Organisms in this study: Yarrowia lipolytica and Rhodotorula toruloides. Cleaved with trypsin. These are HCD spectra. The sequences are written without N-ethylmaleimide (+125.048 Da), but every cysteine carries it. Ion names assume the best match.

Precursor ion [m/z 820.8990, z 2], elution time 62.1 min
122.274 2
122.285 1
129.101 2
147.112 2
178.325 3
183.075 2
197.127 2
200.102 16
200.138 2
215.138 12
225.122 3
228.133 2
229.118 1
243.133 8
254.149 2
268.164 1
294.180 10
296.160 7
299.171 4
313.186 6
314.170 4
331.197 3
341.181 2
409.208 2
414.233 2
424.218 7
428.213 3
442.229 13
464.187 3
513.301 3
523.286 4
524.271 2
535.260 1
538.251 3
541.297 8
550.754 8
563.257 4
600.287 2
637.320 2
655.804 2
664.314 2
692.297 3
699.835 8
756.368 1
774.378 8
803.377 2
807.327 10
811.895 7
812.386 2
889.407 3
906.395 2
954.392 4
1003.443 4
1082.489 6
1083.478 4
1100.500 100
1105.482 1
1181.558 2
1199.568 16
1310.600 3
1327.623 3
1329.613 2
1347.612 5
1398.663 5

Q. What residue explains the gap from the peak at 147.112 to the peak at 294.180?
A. Observed difference: 147.068. Matching residue: phenylalanine (F). Residue mass: 147.068.

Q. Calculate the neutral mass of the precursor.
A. 1639.783 Da. Working: subtract the proton mass 1.00728 from the m/z, then multiply by 2.

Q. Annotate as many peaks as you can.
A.
  129.101 y1-H2O
  147.112 y1
  197.127 internal VP
  200.102 internal AQ
  200.138 internal QV-CO
  215.138 a2
  225.122 b2-H2O
  228.133 internal QV
  229.118 internal VE
  243.133 b2
  294.180 y2
  296.160 b3-H2O
  299.171 internal AQV
  313.186 internal IAQ
  314.170 b3
  409.208 y3
  414.233 a4
  424.218 b4-H2O
  442.229 b4
  464.187 internal PNDH
  513.301 a5
  523.286 b5-H2O
  524.271 b5-NH3
  538.251 y4
  541.297 b5
  550.754 y9++
  563.257 internal PNDHV
  600.287 y10++
  637.320 y5
  655.804 y11-NH3++
  664.314 y11++
  692.297 internal PNDHVE
  699.835 y12++
  756.368 y13++
  774.378 y6
  811.895 p-H2O++
  812.386 p-NH3++
  889.407 y7
  1003.443 y8
  1082.489 y9-H2O
  1083.478 y9-NH3
  1100.500 y9
  1181.558 y10-H2O
  1199.568 y10
  1310.600 y11-NH3
  1327.623 y11
  1329.613 b12-H2O
  1347.612 b12
  1398.663 y12

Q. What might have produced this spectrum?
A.
#1 EIAQVPNDHVEDFK: confident

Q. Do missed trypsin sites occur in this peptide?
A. No missed cleavages.